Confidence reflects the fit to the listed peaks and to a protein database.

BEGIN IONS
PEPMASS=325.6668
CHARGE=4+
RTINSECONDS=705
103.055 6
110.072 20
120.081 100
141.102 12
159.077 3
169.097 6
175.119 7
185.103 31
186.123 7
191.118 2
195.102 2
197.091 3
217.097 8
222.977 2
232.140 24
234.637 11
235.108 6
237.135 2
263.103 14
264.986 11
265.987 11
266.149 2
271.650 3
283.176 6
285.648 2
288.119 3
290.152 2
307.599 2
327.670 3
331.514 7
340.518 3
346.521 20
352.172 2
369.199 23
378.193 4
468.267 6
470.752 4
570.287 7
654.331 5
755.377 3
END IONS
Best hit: FDPK(cam)TGEVHGR, high
Mods: carbamidomethylation on K4; Calculated monoisotopic mass: 1298.6367 Da; Share of listed intensity explained: 77%; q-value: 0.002; Taxon: Salmo salar; Residues whose order the peaks leave open: F1-D2
Annotated peaks: [(110.072, "immonium H"), (120.081, "immonium F"), (159.077, "internal TG"), (175.119, "y1"), (185.103, "y3 2+"), (232.140, "y2"), (234.637, "y4 2+"), (235.108, "a2"), (237.135, "internal VH"), (263.103, "b2"), (283.176, "internal PK(cam)"), (288.119, "internal TGE"), (290.152, "y5-H2O 2+"), (327.670, "y6 2+"), (346.521, "y9 3+"), (352.172, "b6 2+"), (369.199, "y3"), (378.193, "y7 2+"), (468.267, "y4"), (470.752, "y8 2+"), (570.287, "internal PK(cam)TGE"), (654.331, "y6"), (755.377, "y7")]

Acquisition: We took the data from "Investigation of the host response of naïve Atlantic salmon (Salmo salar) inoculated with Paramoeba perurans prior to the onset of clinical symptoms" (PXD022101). In terms of species, the sample is from Salmo salar. Sample conditions: material: blood serum. Proteolytic enzyme: trypsin. How were the spectra acquired? On Q Exactive, using HCD.